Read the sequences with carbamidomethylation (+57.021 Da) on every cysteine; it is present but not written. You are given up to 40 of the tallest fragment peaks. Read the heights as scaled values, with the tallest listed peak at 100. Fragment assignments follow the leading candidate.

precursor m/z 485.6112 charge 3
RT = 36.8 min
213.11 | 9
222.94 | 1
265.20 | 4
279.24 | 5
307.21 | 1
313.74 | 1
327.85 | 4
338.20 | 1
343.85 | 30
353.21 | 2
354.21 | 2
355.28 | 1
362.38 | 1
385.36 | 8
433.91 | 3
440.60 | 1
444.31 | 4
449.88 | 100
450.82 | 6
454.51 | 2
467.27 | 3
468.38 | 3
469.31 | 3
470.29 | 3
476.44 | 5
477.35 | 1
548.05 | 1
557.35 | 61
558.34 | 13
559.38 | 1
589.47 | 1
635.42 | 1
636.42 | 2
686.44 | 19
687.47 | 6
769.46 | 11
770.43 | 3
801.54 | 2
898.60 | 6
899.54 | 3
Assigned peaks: 449.88 = y8²⁺, 557.35 = b5, 343.85 = y6²⁺, 686.44 = y6, 558.34 = b5 13C, 769.46 = b7, 385.36 = b7²⁺, 687.47 = y6 13C, 898.60 = y8, 279.24 = b5²⁺, 444.31 = b4, 327.85 = b6²⁺, 770.43 = b7 13C, 899.54 = y8 13C, 433.91 = b8²⁺, 801.54 = y7, 636.42 = b6-H2O
Proposed sequence: SRSLLPDPVETLK
Assignment confidence: firm
Mods: none; Elemental formula: C64H111N17O21; Monoisotopic mass: 1453.8140 Da; Backbone bonds with an ion: 5 of 12; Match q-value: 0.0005; Protein: Thiazole synthase (thiG, O31618); Species: Bacillus subtilis; Specificity: one end was not made by the enzyme; Order not fixed by the main ion series: S1-L4, V9-K13

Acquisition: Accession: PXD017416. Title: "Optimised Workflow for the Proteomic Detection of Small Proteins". The analysed material came from Bacillus subtilis subsp. subtilis str. 168. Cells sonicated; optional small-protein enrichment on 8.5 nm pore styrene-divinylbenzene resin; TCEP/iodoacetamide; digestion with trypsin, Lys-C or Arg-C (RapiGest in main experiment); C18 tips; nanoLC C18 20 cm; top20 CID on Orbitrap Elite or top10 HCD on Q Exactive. Experimental condition: strain: 168 trp+; material: cells (intracellular proteins); extract: Lys-C digest; method: LTQ Orbitrap Elite, CID. Proteins were digested with trypsin. Peptides were fragmented with CID. Fragments were measured at unit resolution, so match them within 0.5 m/z.